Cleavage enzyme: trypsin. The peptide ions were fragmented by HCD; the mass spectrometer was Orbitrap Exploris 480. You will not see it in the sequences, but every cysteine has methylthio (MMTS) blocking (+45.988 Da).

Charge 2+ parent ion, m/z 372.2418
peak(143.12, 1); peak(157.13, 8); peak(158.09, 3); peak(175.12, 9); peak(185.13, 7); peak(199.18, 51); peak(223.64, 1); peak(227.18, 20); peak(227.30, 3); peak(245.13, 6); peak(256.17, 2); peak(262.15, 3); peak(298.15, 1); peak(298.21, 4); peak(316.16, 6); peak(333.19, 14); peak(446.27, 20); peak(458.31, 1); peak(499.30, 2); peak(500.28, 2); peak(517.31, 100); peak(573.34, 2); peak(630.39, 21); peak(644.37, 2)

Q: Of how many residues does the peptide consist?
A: A total of 7 residues.

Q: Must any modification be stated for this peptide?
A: Nope.

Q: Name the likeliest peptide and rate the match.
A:
1) LIAALSR | 85%
2) LIALASR | 10%

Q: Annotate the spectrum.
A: 157.13 is int. IA-CO; 158.09 is y1-NH3; 175.12 is y1; 185.13 is int. IA; 199.18 is a2; 223.64 is y4 2+; 227.18 is b2; 245.13 is y2-NH3; 256.17 is int. IAA; 262.15 is y2; 298.21 is b3; 446.27 is y4; 499.30 is y5-H2O; 500.28 is y5-NH3; 517.31 is y5; 630.39 is y6